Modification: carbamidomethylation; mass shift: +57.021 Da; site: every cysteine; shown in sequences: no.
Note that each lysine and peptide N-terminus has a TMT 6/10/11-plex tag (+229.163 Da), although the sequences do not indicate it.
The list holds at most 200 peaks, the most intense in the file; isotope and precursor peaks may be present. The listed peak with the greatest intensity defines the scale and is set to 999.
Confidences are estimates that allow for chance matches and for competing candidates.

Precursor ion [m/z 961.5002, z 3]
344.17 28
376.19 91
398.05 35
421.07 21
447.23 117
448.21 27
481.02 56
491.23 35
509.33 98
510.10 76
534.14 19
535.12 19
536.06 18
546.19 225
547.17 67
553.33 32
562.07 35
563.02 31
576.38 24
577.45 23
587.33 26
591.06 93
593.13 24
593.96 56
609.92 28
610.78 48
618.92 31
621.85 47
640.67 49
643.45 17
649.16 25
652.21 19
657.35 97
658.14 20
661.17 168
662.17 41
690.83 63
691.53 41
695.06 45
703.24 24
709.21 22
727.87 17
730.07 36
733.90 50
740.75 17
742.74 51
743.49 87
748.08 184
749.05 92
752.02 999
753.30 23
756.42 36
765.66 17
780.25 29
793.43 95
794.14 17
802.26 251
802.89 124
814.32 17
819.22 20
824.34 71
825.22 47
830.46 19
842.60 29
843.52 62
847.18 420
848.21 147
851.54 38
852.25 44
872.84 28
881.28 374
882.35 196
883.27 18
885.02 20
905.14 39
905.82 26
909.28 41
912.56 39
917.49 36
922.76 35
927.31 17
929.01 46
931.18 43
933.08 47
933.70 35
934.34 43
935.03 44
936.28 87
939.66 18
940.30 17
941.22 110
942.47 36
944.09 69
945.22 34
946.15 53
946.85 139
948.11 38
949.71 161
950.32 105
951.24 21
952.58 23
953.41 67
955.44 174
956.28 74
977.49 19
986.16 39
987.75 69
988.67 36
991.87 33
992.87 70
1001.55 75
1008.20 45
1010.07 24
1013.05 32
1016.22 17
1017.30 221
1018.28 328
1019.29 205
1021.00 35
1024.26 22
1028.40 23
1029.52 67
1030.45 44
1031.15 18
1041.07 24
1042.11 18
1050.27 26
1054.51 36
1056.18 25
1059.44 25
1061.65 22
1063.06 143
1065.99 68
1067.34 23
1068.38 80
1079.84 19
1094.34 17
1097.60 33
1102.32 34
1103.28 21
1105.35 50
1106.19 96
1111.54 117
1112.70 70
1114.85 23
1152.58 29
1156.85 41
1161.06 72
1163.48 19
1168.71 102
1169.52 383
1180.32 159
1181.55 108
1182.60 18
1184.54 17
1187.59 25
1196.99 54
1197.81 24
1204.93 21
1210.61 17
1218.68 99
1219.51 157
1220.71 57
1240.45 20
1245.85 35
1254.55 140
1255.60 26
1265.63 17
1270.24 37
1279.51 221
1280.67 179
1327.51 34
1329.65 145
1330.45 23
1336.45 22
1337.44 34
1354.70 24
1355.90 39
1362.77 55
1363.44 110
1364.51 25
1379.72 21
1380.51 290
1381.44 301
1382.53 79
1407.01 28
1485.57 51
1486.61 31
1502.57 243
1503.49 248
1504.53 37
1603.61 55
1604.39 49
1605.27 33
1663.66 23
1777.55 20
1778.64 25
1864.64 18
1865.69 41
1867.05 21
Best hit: NFAGEVLGYVTPWNSHGYDVAK 99%
Modifications: only the fixed ones
Chemical formula: C128[13C]8H198N30[15N]2O37
Theoretical neutral mass: 2881.4805 Da
Precursor neutral mass: 2881.479 Da
Stretches of unproven order: N1-A3, G4-E5, V6-G8, P12-W13, S15-H16
Assigned peaks:
- y1, 376.19
- y2, 447.23
- y3, 546.19
- y4, 661.17
- y5, 824.34
- y6, 881.28
- y8, 1105.35
- y9, 1219.51
- y11, 1502.57
- y11++, 752.02
- y12, 1603.61
- y12++, 802.26
- y14, 1865.69
- y17++, 1068.38
- b3, 562.07
- b5, 748.08
- b8, 1017.30
- b9, 1180.32
- b10, 1279.51
- b11, 1380.51
- b13, 1663.66
- b18++, 1111.54
- b19++, 1169.52
- b20++, 1218.68
- b21++, 1254.55
- y12-H2O++, 793.43
- a4 or b9++, 591.06
- b6 or y21+++, 847.18
- y7 or y16++, 1018.28
- prec-H2O+++, 955.44
- y2 iso1, 448.21
- y3 iso1, 547.17
- y4 iso1, 662.17
- b5 iso1, 749.05
- y5 iso1, 825.22
- y6 iso1, 882.35
- y9 iso1, 1220.71
- b10 iso1, 1280.67
- b11 iso1, 1381.44
- y11 iso1, 1503.49

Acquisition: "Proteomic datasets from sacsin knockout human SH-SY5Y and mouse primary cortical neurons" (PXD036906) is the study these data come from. Sample species: Mus musculus. Digestion enzyme: trypsin. Peptide fragmentation: CID. Fragments were measured at unit resolution, so match them within 0.5 m/z.